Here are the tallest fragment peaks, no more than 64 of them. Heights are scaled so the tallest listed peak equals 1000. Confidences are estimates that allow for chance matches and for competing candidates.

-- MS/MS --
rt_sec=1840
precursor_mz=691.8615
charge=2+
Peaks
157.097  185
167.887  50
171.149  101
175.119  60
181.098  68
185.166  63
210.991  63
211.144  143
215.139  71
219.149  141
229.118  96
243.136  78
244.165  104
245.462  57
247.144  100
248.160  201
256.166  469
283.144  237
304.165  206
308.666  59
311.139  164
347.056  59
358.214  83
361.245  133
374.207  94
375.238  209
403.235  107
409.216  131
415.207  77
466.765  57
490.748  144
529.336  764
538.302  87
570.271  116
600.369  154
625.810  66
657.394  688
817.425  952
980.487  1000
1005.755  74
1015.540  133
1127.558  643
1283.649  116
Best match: VGVFYC[+57.0215]GAPALTK (0.99)
Share of listed intensity explained: 79%
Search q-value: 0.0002
Precursor neutral mass: 1381.708 Da
Order not shown by the fragments: P9-A10, T12-K13
Peak annotations: b2 157.097, int LT 215.139, int VF-CO 219.149, int VF 247.144, y2 248.160, b3 256.166, int FY-CO 283.144, int GVF 304.165, int FY 311.139, y3 361.245, a4 375.238, b4 403.235, y8^2 409.216, y9^2 490.748, y5 529.336, y6 600.369, y7 657.394, y8 817.425, y9 980.487, y10 1127.558, y12 1283.649

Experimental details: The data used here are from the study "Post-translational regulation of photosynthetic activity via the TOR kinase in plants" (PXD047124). This sample is of Nicotiana benthamiana origin. Sample conditions: material: leaf; treatment: biotin labelling; extract: streptavidin enrichment of biotinylated proteins. The proteins were cleaved with trypsin. Acquisition details: instrument Q Exactive, fragmentation HCD.